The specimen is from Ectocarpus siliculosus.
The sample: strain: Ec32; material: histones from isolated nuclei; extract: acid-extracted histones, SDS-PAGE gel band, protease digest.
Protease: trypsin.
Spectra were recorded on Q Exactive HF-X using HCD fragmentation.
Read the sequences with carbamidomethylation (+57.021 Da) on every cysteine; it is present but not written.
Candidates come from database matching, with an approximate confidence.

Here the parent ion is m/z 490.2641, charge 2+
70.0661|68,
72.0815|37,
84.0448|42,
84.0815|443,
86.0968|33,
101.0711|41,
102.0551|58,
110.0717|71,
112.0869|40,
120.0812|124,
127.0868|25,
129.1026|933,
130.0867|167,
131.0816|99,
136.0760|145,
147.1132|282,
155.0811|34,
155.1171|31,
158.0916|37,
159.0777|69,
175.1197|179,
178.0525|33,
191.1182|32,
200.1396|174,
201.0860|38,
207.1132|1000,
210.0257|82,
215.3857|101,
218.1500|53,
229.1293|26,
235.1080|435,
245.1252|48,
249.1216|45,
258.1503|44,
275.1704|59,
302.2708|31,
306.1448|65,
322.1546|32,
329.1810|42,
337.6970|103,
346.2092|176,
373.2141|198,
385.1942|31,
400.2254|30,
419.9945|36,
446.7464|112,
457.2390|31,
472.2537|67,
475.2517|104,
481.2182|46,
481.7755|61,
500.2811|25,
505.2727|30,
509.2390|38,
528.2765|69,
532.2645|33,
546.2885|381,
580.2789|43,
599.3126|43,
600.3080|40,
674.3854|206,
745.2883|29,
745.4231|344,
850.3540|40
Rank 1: SFAKAEAGAK
P(correct): 99%
PTMs: none | Precursor error: +0.2 ppm | Backbone bonds with an ion: 9 of 9 | Protein's organism: Ectocarpus siliculosus | Observed mass: 978.514 Da
Assignments:
70.0661|68 none,
72.0815|37 none,
84.0448|42 immonium E-H2O,
84.0815|443 immonium K-NH3,
86.0968|33 none,
101.0711|41 none,
102.0551|58 immonium E,
110.0717|71 none,
112.0869|40 none,
120.0812|124 immonium F,
127.0868|25 none,
129.1026|933 y1-H2O,
130.0867|167 y1-NH3,
131.0816|99 none,
136.0760|145 none,
147.1132|282 y1,
155.0811|34 none,
155.1171|31 none,
158.0916|37 none,
159.0777|69 none,
175.1197|179 none,
178.0525|33 none,
191.1182|32 none,
200.1396|174 y2-H2O,
201.0860|38 internal AE,
207.1132|1000 a2,
210.0257|82 none,
215.3857|101 none,
218.1500|53 y2,
229.1293|26 none,
235.1080|435 b2,
245.1252|48 none,
249.1216|45 none,
258.1503|44 none,
275.1704|59 y3,
302.2708|31 none,
306.1448|65 b3,
322.1546|32 none,
329.1810|42 y4-NH3,
337.6970|103 y7++,
346.2092|176 y4,
373.2141|198 y8++,
385.1942|31 none,
400.2254|30 none,
419.9945|36 none,
446.7464|112 y9++,
457.2390|31 y5-H2O,
472.2537|67 none,
475.2517|104 y5,
481.2182|46 none,
481.7755|61 none,
500.2811|25 none,
505.2727|30 b5,
509.2390|38 none,
528.2765|69 y6-H2O,
532.2645|33 none,
546.2885|381 y6,
580.2789|43 none,
599.3126|43 none,
600.3080|40 none,
674.3854|206 y7,
745.2883|29 none,
745.4231|344 y8,
850.3540|40 none